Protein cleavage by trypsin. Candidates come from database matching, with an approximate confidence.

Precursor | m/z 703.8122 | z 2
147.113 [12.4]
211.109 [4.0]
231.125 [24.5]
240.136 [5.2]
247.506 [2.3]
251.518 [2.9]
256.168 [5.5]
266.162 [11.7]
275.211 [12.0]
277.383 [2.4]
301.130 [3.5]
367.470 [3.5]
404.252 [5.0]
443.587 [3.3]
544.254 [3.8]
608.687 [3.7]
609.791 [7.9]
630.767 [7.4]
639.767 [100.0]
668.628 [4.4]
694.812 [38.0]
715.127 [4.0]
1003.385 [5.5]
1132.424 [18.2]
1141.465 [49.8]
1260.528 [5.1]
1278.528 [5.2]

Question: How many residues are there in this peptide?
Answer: Residue count: 11.

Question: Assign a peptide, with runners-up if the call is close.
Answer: KHYDNDDDEKK, 90%; alternatively KHYNDDDDEKK, 5%
More than one sequence is compatible with the scan.

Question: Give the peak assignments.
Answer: 639.767 [y10++], 1141.465 [y9], 694.812 [precursor-H2O++], 1132.424 [b9], 147.113 [y1], 275.211 [y2], 266.162 [b2], 630.767 [b10++], 1003.385 [b8], 1278.528 [y10], 1260.528 [b10], 404.252 [y3], 544.254 [b4], 301.130 [int HY]

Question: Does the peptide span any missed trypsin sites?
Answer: Missed sites: 2, after K1 and K10.